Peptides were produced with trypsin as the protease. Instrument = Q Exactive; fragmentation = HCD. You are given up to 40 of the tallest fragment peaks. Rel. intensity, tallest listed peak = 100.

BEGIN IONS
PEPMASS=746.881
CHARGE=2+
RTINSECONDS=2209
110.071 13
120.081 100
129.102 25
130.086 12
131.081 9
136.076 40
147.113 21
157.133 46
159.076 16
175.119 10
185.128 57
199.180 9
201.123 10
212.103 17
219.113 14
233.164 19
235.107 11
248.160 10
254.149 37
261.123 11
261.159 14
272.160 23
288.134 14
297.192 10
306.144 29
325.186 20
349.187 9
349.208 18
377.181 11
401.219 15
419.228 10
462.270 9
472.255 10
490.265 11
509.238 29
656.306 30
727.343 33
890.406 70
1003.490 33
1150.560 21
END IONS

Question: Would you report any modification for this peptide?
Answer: Yes. Mods: carbamidomethylation on C10.

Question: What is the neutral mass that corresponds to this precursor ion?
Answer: 1491.747 Da = 2 × (m/z − 1.00728).

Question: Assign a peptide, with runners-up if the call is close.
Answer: LASAFIYAFC[Carbamidomethyl]TTK (99%)

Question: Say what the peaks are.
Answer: 120.081 imm F | 129.102 y1-H2O | 130.086 y1-NH3 | 131.081 internal AS-CO | 136.076 imm Y | 147.113 y1 | 157.133 a2 | 159.076 internal AS | 185.128 b2 | 219.113 internal AF | 233.164 internal FI-CO | 235.107 internal YA | 248.160 y2 | 254.149 b3-H2O | 261.159 internal FI | 272.160 b3 | 288.134 internal SAF-H2O | 306.144 internal SAF | 325.186 b4-H2O | 349.208 y3 | 377.181 internal ASAF | 419.228 internal SAFI | 462.270 a5 | 472.255 b5-H2O | 490.265 b5 | 509.238 y4 | 656.306 y5 | 727.343 y6 | 890.406 y7 | 1003.490 y8 | 1150.560 y9

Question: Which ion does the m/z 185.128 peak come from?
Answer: m/z 185.128 is due to b2, that is, the first 2 residues (LA), charge 1+.

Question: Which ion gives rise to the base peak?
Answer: That's imm F at m/z 120.081, in other words the immonium ion of phenylalanine.